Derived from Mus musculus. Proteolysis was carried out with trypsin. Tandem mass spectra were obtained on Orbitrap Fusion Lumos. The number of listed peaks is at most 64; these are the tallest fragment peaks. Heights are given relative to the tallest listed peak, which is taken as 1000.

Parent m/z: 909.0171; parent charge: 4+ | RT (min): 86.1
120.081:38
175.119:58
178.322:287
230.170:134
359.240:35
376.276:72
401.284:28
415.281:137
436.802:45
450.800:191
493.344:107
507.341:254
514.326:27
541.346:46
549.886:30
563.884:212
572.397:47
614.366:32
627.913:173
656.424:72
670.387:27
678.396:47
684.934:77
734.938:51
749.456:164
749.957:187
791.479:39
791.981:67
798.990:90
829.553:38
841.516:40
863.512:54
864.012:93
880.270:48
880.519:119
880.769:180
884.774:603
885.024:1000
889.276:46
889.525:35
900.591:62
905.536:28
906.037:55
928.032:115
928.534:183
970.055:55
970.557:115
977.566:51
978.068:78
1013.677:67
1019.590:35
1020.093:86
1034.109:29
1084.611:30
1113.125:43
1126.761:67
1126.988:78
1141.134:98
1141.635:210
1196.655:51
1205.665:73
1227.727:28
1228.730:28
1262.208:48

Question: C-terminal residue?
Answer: Arginine, i.e. R.

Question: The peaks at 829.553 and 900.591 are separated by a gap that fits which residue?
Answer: Gap: 71.038 | Match: alanine (A) | Residue mass: 71.037

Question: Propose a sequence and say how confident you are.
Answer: (tmt)-K(tmt)LEALLQGGEVEEVILQAEK(tmt)ELS(ph)LAR
Confidence in the match: very strong

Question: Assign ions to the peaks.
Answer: b5^2 (507.341) | b6^2 (563.884) | y19-H3PO4^2 iso1 (1141.635) | b4^2 (450.800) | b10^2 iso1 (749.957) | b13^2 iso1 (928.534) | b7^2 (627.913) | b10^2 (749.456) | b3^2 (415.281) | intact tag (230.170) | y15-H3PO4^2 iso1 (970.557) | b13^2 (928.032) | y19-H3PO4^2 (1141.134) | b12^2 iso1 (864.012) | b11^2 (798.990) | b14^2 iso1 (978.068) | b9^2 (684.934) | b8^2 (656.424) | y12-H3PO4^2 iso1 (791.981) | b5 (1013.677) | b6 (1126.761) | b4 (900.591) | y1 (175.119) | y15-H3PO4^2 (970.055) | y14-H3PO4^2 iso1 (906.037) | b12^2 (863.512) | b14^2 (977.566) | y11-H3PO4^2 (734.938) | y10-H3PO4^2 (678.396) | y5-H3PO4 (541.346) | y12-H3PO4^2 (791.479) | b3 (829.553) | y3 (359.240) | y16-H3PO4^2 (1019.590) | y9-H3PO4^2 (614.366) | b15^2 (1034.109) | y14-H3PO4^2 (905.536) | y9-H3PO4 iso1 (1228.730) | y9-H3PO4 (1227.727) | y7-H3PO4^2 (514.326) | y6-H3PO4 (670.387)

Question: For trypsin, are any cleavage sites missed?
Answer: Missed cleavage count: 2; located after K1 and K20.